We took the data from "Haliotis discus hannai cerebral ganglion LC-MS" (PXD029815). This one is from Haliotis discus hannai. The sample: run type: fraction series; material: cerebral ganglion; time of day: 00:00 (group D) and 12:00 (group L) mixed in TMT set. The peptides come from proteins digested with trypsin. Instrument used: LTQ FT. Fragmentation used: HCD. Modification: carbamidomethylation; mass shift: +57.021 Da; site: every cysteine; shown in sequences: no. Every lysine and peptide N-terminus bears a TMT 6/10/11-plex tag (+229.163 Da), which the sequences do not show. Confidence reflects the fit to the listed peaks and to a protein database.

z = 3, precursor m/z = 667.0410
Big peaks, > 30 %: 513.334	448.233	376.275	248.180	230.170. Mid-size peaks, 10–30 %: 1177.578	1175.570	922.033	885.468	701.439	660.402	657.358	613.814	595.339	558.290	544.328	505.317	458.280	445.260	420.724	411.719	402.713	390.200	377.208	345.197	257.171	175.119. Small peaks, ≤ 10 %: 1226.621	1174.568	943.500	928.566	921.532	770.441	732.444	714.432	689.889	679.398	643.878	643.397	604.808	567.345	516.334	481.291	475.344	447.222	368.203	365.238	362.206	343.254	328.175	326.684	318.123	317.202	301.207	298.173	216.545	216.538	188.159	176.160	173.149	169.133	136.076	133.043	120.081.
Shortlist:
* DLHGTSLGTDIFHK | high, 99%
Mods: only the fixed ones
Formula: C84[13C]8H145N21[15N]2O26
Precursor mass error: +3.6 ppm
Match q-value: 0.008
Precursor neutral mass: 1998.101 Da
Order not shown by the fragments: L7-D10
Fragment annotation: 376.28 -> y1+, 513.33 -> y2+, 257.17 -> y2++, 660.40 -> y3+, 345.20 -> b1+, 458.28 -> b2+, 595.34 -> b3+, 298.17 -> b3++, 326.68 -> b4++, 377.21 -> b5++, 420.72 -> b6++, 1226.62 -> b10+, 613.81 -> b10++, 368.20 -> b5-H2O++, 411.72 -> b6-H2O++, 604.81 -> b10-H2O++, 317.20 -> a1+, 567.35 -> a3+, 120.08 -> imm F, 230.17 -> tag ion